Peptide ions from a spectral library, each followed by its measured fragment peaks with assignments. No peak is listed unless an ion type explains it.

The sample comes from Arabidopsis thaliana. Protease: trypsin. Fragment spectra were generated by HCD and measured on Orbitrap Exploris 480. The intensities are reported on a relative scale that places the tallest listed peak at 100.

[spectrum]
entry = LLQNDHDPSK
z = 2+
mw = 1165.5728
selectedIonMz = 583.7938
      m/z        RA Annotation
-----------------------------
  129.103        19     y1-18
  130.087        11     y1-17
  147.113        24        y1
  185.093         5   int(PS)
  199.181        85        a2
  216.135         5     y2-18
  227.176        20        b2
  234.146        20        y2
  242.151         7   int(LQ)
  243.110         3   int(QN)
  253.094        15   int(DH)
  313.188         9     y3-18
  331.199       100        y3
  355.235         5        b3
  358.137         4  int(QND)
  368.121         5  int(DHD)
  446.225        11        y4
  461.706        17   y8-18^2
  462.198        26   y8-17^2
  470.711        13      y8^2
  482.164        21 int(NDHD)
  527.253        26      y9^2
  565.270         3     y5-18
  693.369         3        a6
  698.313        10        y6
  721.364         4        b6
  795.333         4     y7-17
  812.356        37        y7
  818.380         3     b7-18
  819.366         7     b7-17
  836.392        28        b7
  922.404        16     y8-18
  923.389        39     y8-17
  940.415        30        y8
 1020.477         3        b9
 1053.500        10        y9
Chance of being right: 0.99